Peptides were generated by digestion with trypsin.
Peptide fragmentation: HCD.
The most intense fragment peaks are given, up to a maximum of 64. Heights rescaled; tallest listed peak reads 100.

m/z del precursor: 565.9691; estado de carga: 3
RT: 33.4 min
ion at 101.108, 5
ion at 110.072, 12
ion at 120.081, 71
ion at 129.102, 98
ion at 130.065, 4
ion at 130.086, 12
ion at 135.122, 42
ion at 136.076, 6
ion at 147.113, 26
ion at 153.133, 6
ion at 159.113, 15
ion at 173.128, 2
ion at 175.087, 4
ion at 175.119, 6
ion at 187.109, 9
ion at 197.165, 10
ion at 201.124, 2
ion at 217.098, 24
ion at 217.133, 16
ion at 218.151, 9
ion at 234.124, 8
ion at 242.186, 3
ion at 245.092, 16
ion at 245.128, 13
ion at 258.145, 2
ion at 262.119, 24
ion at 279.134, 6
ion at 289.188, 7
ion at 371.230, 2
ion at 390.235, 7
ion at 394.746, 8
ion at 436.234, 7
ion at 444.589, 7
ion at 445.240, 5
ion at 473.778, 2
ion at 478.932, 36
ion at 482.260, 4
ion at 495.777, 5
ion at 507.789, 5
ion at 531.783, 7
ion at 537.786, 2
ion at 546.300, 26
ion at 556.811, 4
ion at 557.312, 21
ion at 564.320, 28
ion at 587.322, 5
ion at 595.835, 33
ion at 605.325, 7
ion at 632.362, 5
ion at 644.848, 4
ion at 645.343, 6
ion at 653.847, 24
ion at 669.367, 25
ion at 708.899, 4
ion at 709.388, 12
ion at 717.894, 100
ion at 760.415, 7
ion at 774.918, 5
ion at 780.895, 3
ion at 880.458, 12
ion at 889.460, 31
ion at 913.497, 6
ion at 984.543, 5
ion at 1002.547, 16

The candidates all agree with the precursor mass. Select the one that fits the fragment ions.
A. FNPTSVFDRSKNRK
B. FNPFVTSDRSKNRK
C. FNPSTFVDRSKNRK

Result: B, FNPFVTSDRSKNRK. Counting the matched b and y ions gives 6 for A, 9 for B and 6 for C.

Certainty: confident, 99%
Annotated peaks:
ion	m/z
immonium K	101.11
immonium F	120.08
y1-H2O	129.10
y1-NH3	130.09
y1	147.11
internal-VT-CO	173.13
internal-VT	201.12
internal-PF-CO	217.13
a2	234.12
b2-NH3	245.09
internal-PF	245.13
b2	262.12
y6 2+	394.75
y12 3+	478.93
y8 2+	495.78
y9-NH3 2+	537.79
y9 2+	546.30
y10-NH3 2+	587.32
y10 2+	595.84
y11 2+	669.37
y12-NH3 2+	709.39
y12 2+	717.89
y13 2+	774.92